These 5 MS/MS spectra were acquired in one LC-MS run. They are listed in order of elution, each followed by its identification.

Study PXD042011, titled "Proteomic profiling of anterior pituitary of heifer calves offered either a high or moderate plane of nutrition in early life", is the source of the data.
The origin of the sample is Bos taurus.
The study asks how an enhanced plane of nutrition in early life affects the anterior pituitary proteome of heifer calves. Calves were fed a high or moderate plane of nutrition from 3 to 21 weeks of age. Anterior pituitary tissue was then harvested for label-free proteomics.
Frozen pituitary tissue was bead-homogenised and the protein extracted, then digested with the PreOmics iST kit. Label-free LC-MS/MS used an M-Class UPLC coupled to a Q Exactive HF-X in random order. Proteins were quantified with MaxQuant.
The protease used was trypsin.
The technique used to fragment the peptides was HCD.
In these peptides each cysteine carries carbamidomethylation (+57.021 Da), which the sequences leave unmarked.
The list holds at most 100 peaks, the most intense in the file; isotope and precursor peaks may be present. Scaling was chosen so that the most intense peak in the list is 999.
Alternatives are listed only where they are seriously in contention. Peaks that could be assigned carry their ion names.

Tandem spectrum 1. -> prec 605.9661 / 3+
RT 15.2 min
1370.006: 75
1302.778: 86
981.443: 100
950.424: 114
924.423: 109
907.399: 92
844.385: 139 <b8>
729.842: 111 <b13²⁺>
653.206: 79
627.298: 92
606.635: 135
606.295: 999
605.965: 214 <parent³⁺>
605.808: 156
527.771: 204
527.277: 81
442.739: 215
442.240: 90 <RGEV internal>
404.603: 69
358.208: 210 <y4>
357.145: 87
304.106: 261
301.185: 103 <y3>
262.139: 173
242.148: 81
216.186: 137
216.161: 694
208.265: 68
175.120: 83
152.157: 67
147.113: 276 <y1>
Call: ERGEVGSEERLSEGPGK (very likely, 90%)
Monoisotopic mass: 1814.8759 Da; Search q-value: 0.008; Source protein: Secretogranin-1 (CHGB, P23389); Protein's organism: Bos taurus; Residues whose order the peaks leave open: E1-E8, E9-E13, P15-G16

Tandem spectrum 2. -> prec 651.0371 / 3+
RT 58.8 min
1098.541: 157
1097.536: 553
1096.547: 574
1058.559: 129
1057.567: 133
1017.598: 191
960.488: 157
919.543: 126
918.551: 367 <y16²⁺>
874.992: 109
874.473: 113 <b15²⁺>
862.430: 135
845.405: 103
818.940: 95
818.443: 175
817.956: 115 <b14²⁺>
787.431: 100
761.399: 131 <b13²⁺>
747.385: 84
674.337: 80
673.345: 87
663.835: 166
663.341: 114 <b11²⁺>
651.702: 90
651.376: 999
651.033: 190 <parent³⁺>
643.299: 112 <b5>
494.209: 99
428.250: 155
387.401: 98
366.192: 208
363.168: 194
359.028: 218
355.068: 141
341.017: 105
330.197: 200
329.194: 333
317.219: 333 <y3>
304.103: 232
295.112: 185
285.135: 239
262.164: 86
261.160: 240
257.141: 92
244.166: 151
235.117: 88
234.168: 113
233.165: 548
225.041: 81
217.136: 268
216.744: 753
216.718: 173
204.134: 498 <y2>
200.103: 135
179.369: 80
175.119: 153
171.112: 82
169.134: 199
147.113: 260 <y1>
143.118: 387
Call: DRIEEIRLEGNPVILGK (very likely, 90%)
Monoisotopic mass: 1950.0898 Da; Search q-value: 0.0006; Source protein: Mimecan (OGN, P19879); Protein's organism: Bos taurus; Residues whose order the peaks leave open: R2-E5, I6-N11, P12-V13

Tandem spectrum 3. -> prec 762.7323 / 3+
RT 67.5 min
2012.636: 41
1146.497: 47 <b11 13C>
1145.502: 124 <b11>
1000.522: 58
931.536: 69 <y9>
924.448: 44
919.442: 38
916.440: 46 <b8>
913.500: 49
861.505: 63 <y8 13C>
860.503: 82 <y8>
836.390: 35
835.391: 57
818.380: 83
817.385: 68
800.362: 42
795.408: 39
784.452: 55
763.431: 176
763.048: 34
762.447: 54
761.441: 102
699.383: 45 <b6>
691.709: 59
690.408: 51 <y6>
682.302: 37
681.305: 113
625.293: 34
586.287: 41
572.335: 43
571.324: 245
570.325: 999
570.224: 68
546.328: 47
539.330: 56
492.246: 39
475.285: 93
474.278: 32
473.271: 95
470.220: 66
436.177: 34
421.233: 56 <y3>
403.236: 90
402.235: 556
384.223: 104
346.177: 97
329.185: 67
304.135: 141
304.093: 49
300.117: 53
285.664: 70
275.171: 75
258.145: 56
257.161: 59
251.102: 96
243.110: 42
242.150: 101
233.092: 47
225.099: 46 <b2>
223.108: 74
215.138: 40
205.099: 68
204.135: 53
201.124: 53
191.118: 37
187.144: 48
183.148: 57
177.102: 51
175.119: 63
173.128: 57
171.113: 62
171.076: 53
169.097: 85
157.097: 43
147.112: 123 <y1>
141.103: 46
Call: HSITFLCGDGGPLAVAAVVHHK (very likely, 90%)
Monoisotopic mass: 2285.1739 Da; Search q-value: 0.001; Source protein: Glutathione S-transferase LANCL1 (LANCL1, F1MVX2); Protein's organism: Bos taurus; Residues whose order the peaks leave open: H1-S2, I3-L6, C7-G8, D9-G11, P12-L13, V15-A16, A17-V19

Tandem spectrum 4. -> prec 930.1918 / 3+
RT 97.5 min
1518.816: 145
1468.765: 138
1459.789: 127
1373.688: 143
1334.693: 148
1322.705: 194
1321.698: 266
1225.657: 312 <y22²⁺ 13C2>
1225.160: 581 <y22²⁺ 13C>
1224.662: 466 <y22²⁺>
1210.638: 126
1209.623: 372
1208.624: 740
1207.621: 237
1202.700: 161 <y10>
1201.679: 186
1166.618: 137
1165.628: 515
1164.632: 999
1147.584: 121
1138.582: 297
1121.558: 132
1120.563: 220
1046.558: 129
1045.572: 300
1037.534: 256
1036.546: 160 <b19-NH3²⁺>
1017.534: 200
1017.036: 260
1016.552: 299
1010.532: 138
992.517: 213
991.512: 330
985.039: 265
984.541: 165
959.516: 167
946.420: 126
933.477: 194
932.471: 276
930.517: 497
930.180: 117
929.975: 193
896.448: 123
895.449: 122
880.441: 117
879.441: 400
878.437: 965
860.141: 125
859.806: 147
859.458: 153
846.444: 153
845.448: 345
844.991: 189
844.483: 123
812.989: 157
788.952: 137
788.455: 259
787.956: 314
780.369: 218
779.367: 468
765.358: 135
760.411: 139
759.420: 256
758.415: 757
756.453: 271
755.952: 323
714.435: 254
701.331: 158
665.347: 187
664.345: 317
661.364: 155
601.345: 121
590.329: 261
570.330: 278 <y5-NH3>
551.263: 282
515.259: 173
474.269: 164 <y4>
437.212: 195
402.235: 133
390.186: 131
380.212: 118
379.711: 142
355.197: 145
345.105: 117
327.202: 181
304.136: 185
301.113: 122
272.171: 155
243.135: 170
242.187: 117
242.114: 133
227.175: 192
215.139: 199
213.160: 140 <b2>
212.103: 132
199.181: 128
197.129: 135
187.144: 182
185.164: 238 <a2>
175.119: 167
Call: VLKPDLNSVLGSPEHLELFLLAQQK (very likely, 90%)
Monoisotopic mass: 2787.5535 Da; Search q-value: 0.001; Source protein: MYB binding protein 1a (MYBBP1A, E1BKX3); Protein's organism: Bos taurus; Residues whose order the peaks leave open: V1-L2, P4-H15, L16-L21, A22-K25

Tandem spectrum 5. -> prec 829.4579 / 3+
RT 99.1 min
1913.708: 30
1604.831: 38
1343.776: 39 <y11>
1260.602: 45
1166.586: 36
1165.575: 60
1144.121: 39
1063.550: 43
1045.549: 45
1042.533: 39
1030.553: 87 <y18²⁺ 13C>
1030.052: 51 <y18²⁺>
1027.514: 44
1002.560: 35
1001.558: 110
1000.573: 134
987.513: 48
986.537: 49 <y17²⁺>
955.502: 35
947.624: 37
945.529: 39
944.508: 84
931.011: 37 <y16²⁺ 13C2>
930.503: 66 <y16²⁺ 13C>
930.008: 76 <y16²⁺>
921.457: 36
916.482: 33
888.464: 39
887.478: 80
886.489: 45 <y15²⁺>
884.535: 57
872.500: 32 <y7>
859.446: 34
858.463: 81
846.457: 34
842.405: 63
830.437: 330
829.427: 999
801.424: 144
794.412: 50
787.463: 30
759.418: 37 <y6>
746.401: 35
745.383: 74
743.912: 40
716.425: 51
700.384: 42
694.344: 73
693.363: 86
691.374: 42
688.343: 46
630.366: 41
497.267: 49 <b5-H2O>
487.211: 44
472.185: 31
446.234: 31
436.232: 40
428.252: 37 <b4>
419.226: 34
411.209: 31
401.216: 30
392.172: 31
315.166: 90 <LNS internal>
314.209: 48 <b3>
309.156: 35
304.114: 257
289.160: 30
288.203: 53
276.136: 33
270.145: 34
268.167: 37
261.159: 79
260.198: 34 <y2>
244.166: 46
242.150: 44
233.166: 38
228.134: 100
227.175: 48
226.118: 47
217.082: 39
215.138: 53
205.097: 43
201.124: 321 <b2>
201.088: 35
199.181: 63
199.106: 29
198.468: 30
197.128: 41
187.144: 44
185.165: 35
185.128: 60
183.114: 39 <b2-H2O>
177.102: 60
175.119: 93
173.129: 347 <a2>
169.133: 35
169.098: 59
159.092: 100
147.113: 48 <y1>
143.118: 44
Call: SILNSLSGEELETLKLELEQLK (near certain, 99%)
Monoisotopic mass: 2485.3527 Da; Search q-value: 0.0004; Residues whose order the peaks leave open: S1-I2, G8-L11, E12-K15, E17-Q20